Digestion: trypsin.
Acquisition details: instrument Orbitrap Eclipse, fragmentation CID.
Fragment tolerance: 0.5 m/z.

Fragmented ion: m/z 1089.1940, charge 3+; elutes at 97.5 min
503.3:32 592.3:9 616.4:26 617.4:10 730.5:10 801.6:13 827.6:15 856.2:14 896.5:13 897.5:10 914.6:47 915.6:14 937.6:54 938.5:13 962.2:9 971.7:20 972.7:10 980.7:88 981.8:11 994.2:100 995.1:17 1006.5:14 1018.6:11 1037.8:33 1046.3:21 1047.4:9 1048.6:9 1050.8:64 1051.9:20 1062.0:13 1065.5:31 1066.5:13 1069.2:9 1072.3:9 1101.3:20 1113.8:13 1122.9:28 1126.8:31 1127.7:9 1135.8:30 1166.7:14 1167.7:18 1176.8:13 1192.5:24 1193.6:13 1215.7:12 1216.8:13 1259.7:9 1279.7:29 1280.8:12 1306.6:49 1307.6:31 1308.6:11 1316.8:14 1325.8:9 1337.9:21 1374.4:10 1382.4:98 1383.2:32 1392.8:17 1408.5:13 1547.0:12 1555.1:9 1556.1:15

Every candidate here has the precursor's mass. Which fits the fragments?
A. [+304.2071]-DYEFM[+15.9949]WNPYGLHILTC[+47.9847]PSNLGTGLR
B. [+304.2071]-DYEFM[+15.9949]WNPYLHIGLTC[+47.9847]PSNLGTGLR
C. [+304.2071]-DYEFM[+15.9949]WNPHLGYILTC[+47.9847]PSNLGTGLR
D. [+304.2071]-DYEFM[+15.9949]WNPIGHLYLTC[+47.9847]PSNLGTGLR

Answer: C

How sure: high
Ion assignments: 994.2 = b(13)²⁺, 1382.4 = b(20)²⁺, 980.7 = y(18)²⁺, 1050.8 = b(14)²⁺, 937.6 = b(12)²⁺, 1306.6 = b(7), 914.6 = y(9), 1037.8 = y(19)²⁺, 503.3 = y(5), 1065.5 = y(10), 1307.6 = b(7) 13C, 1279.7 = y(12), 616.4 = y(6), 1192.5 = b(6), 1101.3 = b(15)²⁺, 1167.7 = b(16)-H2O²⁺, 1392.8 = y(13), 827.6 = b(10)²⁺, 915.6 = y(9) 13C, 1166.7 = y(11), 856.2 = b(11)²⁺, 1316.8 = b(19)-H2O²⁺, 1006.5 = b(5), 1066.5 = y(10) 13C, 896.5 = y(9)-H2O, 1176.8 = b(16)²⁺, 1193.6 = b(6) 13C, 1280.8 = y(12) 13C, 730.5 = y(7), 617.4 = y(6) 13C, 1259.7 = b(18)-H2O²⁺, 1325.8 = b(19)²⁺